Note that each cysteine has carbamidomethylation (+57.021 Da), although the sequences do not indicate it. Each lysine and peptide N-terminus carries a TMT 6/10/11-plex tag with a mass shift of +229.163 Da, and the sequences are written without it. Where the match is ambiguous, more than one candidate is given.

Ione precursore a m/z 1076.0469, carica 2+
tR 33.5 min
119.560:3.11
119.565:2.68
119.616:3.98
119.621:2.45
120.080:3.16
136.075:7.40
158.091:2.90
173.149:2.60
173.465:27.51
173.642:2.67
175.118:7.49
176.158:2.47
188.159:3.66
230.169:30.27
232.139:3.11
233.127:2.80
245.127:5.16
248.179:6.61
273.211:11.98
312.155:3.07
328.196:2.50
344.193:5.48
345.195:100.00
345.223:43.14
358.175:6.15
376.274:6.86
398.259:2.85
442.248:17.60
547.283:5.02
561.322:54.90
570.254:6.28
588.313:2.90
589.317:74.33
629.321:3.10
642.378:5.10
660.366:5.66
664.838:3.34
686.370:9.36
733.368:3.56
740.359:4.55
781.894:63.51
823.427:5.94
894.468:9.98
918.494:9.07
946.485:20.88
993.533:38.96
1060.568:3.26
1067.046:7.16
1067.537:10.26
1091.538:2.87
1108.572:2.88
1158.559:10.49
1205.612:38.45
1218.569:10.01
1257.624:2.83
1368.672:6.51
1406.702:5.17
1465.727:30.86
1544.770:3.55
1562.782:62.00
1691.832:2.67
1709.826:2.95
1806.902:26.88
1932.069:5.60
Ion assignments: 175.12 y1; 232.14 y2; 345.22 y3; 547.28 y5; 660.37 y6; 823.43 y7; 894.47 y8; 993.53 y9; 1108.57 y10; 1205.61 y11; 1368.67 y12; 1465.73 y13; 733.37 y13^2; 1562.78 y14; 781.89 y14^2; 345.20 b1; 442.25 b2; 589.32 b3; 686.37 b4; 946.49 b6; 1158.56 b8; 1257.62 b9; 1691.83 b13; 158.09 y1-NH3; 328.20 y3-NH3; 1091.54 y10-NH3; 1544.77 y14-H2O; 561.32 a3; 918.49 a6; 1067.05 precursor-H2O^2; 1067.54 precursor-NH3^2; 245.13 PF internal; 312.16 PDV internal; 358.18 PPY internal; 570.25 PPYPD internal; 120.08 immonium F; 136.08 immonium Y; 230.17 whole tag
Plausible peptides:
1. DPFPPYPDVAYLSDLGR: 99%
Calculated monoisotopic mass: 2150.0887 Da | Precursor error: -4.4 ppm | Backbone bonds with an ion: 16 of 16 | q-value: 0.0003 | Source protein: Glutamine synthetase (CTHT_0010780, G0S0P7)

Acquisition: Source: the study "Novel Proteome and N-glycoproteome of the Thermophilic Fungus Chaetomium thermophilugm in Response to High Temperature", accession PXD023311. organism=Thermochaetoides thermophila. The sample: strain: CGMCC 3.17990; material: mycelium; medium: CCM medium; time: 3 days growth; temperature: 30, 50 and 55 °C mixed in one TMT set; fraction: 1. The digesting enzyme was trypsin. Acquisition details: instrument Q Exactive Plus, fragmentation HCD.